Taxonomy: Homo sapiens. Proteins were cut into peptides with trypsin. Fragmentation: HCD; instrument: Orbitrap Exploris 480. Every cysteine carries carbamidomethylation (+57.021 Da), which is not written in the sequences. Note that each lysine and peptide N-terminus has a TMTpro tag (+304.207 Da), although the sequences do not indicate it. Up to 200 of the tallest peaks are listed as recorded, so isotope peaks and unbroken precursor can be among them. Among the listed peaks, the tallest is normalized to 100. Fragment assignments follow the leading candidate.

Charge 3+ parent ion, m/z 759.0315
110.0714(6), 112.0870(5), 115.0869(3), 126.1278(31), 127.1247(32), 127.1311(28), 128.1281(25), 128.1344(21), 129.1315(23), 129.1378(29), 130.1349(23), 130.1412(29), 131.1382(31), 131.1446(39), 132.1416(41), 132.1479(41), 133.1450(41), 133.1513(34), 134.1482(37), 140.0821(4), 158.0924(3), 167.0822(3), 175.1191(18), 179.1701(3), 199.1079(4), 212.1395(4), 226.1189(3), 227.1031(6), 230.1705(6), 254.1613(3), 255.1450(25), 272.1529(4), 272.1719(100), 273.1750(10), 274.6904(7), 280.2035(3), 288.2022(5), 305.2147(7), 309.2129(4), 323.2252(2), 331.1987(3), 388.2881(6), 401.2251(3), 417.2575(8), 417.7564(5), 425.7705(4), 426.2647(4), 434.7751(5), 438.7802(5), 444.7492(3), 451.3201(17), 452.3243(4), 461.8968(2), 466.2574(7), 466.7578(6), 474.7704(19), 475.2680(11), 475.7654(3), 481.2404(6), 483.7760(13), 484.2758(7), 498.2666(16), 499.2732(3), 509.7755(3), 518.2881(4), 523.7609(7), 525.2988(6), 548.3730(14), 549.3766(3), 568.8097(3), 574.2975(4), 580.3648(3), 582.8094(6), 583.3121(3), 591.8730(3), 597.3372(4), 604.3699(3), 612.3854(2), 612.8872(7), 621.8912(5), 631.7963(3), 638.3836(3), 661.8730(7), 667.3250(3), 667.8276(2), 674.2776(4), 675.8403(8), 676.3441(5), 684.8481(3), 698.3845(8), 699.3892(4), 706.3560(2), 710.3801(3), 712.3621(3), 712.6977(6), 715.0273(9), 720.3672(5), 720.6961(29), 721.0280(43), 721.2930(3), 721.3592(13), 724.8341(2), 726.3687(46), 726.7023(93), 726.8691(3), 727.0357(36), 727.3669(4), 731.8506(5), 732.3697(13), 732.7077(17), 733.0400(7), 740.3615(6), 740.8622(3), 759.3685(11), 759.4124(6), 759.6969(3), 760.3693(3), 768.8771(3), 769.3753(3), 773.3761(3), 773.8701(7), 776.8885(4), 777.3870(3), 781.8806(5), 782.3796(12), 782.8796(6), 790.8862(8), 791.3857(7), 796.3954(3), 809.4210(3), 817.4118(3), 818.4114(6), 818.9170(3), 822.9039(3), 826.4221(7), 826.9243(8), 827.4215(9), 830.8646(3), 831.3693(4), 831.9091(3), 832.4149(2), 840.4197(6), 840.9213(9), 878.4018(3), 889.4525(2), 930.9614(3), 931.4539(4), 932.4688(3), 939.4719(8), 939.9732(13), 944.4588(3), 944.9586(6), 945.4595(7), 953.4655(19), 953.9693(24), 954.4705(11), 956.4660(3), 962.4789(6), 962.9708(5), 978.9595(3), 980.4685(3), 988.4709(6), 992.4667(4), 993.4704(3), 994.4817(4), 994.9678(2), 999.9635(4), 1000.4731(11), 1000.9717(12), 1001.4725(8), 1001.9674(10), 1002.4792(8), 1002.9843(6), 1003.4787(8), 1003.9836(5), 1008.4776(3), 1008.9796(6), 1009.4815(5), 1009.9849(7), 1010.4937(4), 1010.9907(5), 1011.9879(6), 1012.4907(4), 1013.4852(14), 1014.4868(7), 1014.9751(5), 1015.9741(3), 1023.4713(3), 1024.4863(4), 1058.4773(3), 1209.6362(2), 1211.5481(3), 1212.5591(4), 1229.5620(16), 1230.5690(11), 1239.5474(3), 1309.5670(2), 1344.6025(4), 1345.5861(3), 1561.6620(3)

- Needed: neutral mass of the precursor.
  The expression (m/z − 1.00728) × 3 evaluates to 2274.073 Da.

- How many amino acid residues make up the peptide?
  Residues: 16.

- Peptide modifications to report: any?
  The answer is yes: phosphorylation on S4.

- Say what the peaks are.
  y_1 +R (175.1191); y_2 +P (272.1719); y_4 +PE (498.2666); y_5 +V (597.3372); y_6 +T (698.3845); y_7 +E (827.4215); y_8 +E (956.4660); y_9 +G (1013.4852); y_11 +SE (1229.5620); y_12 +D (1344.6025); b_2²⁺ +RR (309.2129); b_5²⁺ +FS[Phospho]D (523.7609); b_7²⁺ +SE (631.7963); b_9²⁺ +GE (724.8341); y_1-NH3 (158.0924); y_2-H2O (254.1613); y_2-NH3 (255.1450); y_4-NH3 (481.2404); y_7-H2O (809.4210); y_11-H2O (1211.5481); b_4-H3PO4²⁺ (417.2575); b_5-H3PO4²⁺ (474.7704); b_6-H3PO4²⁺ (518.2881); b_7-H3PO4²⁺ (582.8094); b_9-H3PO4²⁺ (675.8403); b_10-H3PO4²⁺ (740.3615); b_11-H3PO4²⁺ (790.8862); b_11-H2O²⁺ (830.8646); b_11-NH3²⁺ (831.3693); b_12-H3PO4²⁺ (840.4197); b_14-H3PO4²⁺ (953.4655); prec-H3PO4³⁺ (726.3687); immonium R-NH3 (112.0870); intact tag (305.2147); tag reporter (126.1278); tag reporter (127.1247); tag reporter (127.1311); tag reporter (128.1281); tag reporter (128.1344); tag reporter (129.1315); tag reporter (129.1378); tag reporter (130.1349); tag reporter (130.1412); tag reporter (131.1382); tag reporter (131.1446); tag reporter (132.1416); tag reporter (132.1479); tag reporter (133.1450); tag reporter (133.1513); tag reporter (134.1482); y_2 M+1 (273.1750); b_4-H3PO4²⁺ M+1 (417.7564); b_5-H3PO4²⁺ M+1 (475.2680); b_5-H3PO4²⁺ M+2 (475.7654); y_4 M+1 (499.2732); b_7-H3PO4²⁺ M+1 (583.3121); b_9-H3PO4²⁺ M+1 (676.3441); y_6 M+1 (699.3892); prec-H3PO4³⁺ M+1 (726.7023); prec-H3PO4³⁺ M+2 (727.0357); prec-H3PO4³⁺ M+3 (727.3669); b_10-H3PO4²⁺ M+1 (740.8622); b_11-H3PO4²⁺ M+1 (791.3857); b_12-H3PO4²⁺ M+1 (840.9213); b_14-H3PO4²⁺ M+1 (953.9693); b_14-H3PO4²⁺ M+2 (954.4705); y_9 M+1 (1014.4868); y_11-H2O M+1 (1212.5591); y_11 M+1 (1230.5690)

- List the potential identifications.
  * RRFS[Phospho]DSEGEETVPEPR (confidence 99%)

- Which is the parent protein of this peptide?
  Battenin (CLN3, Q13286), residues 9 to 24.